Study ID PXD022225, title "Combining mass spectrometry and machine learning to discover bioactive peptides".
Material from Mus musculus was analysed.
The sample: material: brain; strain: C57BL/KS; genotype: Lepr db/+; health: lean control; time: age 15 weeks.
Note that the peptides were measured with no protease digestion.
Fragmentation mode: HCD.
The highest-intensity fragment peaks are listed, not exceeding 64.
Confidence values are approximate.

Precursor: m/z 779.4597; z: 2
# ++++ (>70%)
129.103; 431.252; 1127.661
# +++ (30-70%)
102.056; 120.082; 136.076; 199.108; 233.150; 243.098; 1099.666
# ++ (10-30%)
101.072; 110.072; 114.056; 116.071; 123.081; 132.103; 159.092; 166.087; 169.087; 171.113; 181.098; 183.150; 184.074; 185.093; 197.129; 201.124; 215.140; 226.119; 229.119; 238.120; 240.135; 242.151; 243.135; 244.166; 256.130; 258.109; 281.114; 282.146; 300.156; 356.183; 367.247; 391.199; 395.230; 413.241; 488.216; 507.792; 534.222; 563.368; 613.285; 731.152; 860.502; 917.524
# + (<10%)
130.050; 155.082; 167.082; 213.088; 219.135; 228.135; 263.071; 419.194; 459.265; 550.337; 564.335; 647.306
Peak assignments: 132.103 y1 +L, 233.150 y2 +T, 431.252 y4 +PT, 367.247 b3 +PLR, 563.368 b5 +PV, 860.502 b8 +PAE, 917.524 b9 +G, 459.265 b9++, 507.792 b10++ +P, 1127.661 b11 +L, 564.335 b11++, 215.140 y2-H2O, 413.241 y4-H2O, 183.150 a2, 1099.666 a11, 258.109 AEG internal, 282.146 PTT-H2O internal, 300.156 PTT internal, 102.056 immonium E
First choice: PLRPVPAEGPLPTTL, probability 0.99
Molecular formula: C72H120N18O20
Calculated mass: 1556.8926 Da
Precursor mass error: +7.8 ppm
Share of listed intensity explained: 37%
Cleavages seen: 8 of 14
Protein match: NAC-alpha domain-containing protein 1 (Nacad, Q5SWP3)
Residues: 168-182
Taxon: Mus musculus
Residues the ladder does not order: P1-R3, P4-V5, P6-E8, P12-T13